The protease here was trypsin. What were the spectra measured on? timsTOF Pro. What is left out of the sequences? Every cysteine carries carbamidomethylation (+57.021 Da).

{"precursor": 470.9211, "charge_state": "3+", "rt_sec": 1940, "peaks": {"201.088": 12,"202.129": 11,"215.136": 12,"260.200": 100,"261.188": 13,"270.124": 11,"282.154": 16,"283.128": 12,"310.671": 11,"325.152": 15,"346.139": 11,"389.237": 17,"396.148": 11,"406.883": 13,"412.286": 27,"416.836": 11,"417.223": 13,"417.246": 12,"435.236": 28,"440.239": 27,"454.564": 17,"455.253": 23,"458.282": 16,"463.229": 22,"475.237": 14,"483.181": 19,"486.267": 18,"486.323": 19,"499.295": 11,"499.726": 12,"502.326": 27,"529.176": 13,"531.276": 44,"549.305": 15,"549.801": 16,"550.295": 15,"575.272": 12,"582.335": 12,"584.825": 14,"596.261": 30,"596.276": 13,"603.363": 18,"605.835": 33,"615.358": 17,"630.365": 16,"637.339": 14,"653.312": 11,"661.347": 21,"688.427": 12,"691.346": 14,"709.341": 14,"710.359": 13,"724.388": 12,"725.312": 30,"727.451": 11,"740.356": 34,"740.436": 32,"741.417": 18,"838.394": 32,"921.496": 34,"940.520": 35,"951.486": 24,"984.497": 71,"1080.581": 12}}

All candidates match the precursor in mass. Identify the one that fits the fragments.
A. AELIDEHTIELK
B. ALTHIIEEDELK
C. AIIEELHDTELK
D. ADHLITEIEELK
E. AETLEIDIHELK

Answer: A, AELIDEHTIELK. Match counts for b and y ions: 10 for A, 2 for B, 3 for C, 3 for D and 4 for E.

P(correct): 99%
Assigned peaks:
201.088	b(2)
260.200	y(2)
389.237	y(3)
435.236	y(7)^2+
483.181	int DEHT
502.326	y(4)
549.305	y(9)^2+
549.801	y(9)^2+ isotope
603.363	y(5)
605.835	y(10)^2+
653.312	b(6)-H2O
661.347	y(11)-H2O^2+
740.436	y(6)
984.497	y(8)